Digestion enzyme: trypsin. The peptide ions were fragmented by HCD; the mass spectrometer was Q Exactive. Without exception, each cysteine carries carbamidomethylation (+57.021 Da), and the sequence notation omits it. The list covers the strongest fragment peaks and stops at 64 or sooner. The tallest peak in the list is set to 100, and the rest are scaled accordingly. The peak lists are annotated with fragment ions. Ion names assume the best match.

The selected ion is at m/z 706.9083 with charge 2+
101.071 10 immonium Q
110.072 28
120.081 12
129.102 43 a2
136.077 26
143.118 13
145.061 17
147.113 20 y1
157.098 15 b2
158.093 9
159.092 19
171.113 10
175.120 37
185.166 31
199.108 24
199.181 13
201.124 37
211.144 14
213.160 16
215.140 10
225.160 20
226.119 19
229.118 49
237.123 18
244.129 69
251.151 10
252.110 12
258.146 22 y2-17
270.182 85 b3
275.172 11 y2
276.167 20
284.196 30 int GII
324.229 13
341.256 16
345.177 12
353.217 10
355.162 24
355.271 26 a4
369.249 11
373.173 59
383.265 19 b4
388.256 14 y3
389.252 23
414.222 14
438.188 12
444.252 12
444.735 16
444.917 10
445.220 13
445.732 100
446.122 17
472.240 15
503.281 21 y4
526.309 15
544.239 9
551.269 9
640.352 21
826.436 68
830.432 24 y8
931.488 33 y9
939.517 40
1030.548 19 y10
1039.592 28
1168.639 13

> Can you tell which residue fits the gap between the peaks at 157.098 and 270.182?
Subtraction gives 113.084, which matches the residue mass of leucine or isoleucine (L/I) (113.084).

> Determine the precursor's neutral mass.
1411.802 Da, from (m/z − 1.00728) × 2.

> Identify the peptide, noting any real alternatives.
VGIIVTGGNVDLQK (99%)
Probable second peptide in the scan: SGVEVIWNHITR [z=2] - b2 145.061, y1 175.120, b3 244.129, y2 276.167, b4 373.173, y3 389.252, b5 472.240, y4 526.309, y5 640.352, y6 826.436, y7 939.517